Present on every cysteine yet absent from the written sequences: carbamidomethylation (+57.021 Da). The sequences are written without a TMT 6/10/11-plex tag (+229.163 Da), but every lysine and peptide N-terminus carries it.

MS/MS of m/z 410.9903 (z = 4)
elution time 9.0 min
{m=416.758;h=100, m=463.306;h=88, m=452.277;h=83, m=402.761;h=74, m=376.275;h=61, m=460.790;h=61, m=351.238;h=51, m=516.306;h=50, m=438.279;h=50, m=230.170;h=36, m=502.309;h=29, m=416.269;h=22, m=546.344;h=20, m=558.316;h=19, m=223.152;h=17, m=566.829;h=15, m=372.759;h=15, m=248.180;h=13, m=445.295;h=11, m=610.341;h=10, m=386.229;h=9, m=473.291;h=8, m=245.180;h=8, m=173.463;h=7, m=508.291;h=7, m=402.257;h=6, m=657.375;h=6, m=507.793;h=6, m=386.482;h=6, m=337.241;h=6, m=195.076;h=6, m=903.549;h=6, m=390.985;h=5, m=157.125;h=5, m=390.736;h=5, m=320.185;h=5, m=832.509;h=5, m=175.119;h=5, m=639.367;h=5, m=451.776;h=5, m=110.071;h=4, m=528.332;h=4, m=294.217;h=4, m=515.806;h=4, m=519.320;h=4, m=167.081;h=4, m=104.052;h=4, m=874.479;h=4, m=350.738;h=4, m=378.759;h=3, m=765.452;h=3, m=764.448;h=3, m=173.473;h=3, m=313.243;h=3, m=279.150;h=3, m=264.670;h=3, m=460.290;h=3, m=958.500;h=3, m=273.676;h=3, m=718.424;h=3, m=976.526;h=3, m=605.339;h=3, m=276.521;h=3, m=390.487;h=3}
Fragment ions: immonium M (104.052), y2-H2O²⁺ (223.152), cleaved tag (230.170), b1²⁺ (294.217), b3²⁺ (351.238), y1 (376.275), b4²⁺ (416.758), y2-H2O (445.295), b5²⁺ (452.277), y2 (463.306), b6-NH3²⁺ (507.793), b6-NH3²⁺ 13C (508.291), b6²⁺ (516.306), y3-CH4SO (546.344), y3 (610.341), b4 (832.509), b5 (903.549)
Proposed peptides:
* KGGMAQM[+15.9949]SK: very strong, 99%
Modified residues: oxidation on M7
Cleavages seen: 7 of 8
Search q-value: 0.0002
Protein match: Glucanase (CTHT_0031000, G0S477)
Residues: 369-377
Organism: Chaetomium thermophilum
Precursor neutral mass: 1639.932 Da
Stretches of unproven order: none

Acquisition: Sample origin: Thermochaetoides thermophila. Recorded for this sample: strain: CGMCC 3.17990; material: mycelium; medium: CCM medium; time: 3 days growth; temperature: 30, 50 and 55 °C mixed in one TMT set; fraction: 9. Digestion enzyme: trypsin. Peptides were fragmented with HCD and the spectra were recorded on Q Exactive Plus.